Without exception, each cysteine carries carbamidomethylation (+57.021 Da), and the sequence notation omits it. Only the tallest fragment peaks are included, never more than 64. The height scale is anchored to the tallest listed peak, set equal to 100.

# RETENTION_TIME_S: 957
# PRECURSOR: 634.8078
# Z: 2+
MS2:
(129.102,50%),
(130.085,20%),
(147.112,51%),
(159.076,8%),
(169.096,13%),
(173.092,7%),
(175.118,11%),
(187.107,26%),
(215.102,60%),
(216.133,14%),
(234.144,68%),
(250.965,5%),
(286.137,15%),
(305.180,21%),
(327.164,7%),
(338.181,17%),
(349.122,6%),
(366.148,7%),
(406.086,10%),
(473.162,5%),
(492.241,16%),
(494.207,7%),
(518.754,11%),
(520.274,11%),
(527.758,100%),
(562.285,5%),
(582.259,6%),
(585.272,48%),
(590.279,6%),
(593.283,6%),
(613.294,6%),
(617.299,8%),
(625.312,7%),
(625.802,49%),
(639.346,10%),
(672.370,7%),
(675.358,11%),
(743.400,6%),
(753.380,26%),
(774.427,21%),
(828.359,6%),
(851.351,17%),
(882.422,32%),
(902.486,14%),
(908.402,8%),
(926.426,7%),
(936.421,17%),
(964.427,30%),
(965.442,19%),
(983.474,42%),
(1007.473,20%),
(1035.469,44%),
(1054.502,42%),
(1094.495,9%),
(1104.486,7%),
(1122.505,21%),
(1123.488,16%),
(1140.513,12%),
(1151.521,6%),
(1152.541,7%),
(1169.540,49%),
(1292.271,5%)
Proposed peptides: unknown
Measured neutral mass: 1267.601 Da

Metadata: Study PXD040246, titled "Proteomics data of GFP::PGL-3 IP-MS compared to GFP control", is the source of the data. The sample comes from Caenorhabditis elegans. Sample conditions: material: embryos; treatment: heat stress (26 °C); extract: GFP-Trap immunoprecipitation. The digest was prepared with trypsin. These are HCD spectra acquired on Orbitrap Exploris 480.